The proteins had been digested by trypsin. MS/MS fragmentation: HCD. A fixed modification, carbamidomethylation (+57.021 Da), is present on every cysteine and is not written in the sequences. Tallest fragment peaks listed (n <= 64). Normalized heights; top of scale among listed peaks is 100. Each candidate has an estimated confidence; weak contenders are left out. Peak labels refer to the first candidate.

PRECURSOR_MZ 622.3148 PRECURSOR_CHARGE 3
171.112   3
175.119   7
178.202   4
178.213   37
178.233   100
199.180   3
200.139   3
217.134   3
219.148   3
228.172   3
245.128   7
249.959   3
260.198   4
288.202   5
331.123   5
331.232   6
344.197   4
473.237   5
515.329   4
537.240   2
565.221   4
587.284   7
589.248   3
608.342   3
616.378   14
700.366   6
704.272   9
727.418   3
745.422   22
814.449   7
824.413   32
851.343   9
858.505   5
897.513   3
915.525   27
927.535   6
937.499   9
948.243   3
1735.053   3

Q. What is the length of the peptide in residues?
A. Its length is 16 residues.

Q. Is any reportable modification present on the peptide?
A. No, there is none to report.

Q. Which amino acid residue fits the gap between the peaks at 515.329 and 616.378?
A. Delta = 101.049; match: threonine (T) (residue mass 101.048).

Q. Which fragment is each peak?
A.
* 175.119 = y1 +R
* 288.202 = y2 +L
* 515.329 = y4 +NI
* 616.378 = y5 +T
* 745.422 = y6 +E
* 858.505 = y7 +L
* 915.525 = y8 +G
* 589.248 = b5
* 704.272 = b6 +D
* 851.343 = b7 +F
* 897.513 = y8-H2O

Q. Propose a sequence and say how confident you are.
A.
1. DKESEDFVGLETNILR	firm

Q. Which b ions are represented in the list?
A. b5, b6 and b7.

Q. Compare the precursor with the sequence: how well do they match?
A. Theoretical m/z = 622.3144, thus error = +0.6 ppm.